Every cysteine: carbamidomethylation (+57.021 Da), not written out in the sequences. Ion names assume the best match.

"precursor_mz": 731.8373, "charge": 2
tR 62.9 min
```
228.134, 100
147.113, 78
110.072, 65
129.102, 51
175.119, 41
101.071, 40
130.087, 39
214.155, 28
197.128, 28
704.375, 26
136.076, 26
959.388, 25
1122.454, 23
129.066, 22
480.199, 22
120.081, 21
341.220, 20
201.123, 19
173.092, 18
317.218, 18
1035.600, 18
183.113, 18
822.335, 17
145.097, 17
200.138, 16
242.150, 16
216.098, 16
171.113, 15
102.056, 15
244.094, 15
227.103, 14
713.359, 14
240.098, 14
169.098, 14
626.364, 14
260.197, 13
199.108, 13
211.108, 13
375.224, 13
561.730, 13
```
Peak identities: 147.113 = y1, 260.197 = y2, 317.218 = y3, 822.335 = y7, 959.388 = y8, 480.199 = y8^2+, 1122.454 = y9, 561.730 = y9^2+, 228.134 = b2, 341.220 = b3, 129.102 = y1-18, 130.087 = y1-17, 211.108 = b2-17, 200.138 = a2, 171.113 = GI internal, 110.072 = immonium H, 136.076 = immonium Y
Putative peptide: INIYHDCDDGIK (confidence 0.50) / LNIYHDCDDGLK (confidence 0.50)
Mass alone cannot separate the I and L versions.

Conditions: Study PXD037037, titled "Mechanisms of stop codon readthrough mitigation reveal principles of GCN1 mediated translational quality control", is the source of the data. The study's record names Caenorhabditis elegans and Homo sapiens. The digest was prepared with trypsin. The fragmentation method was HCD, and the measurements were made on Q Exactive HF.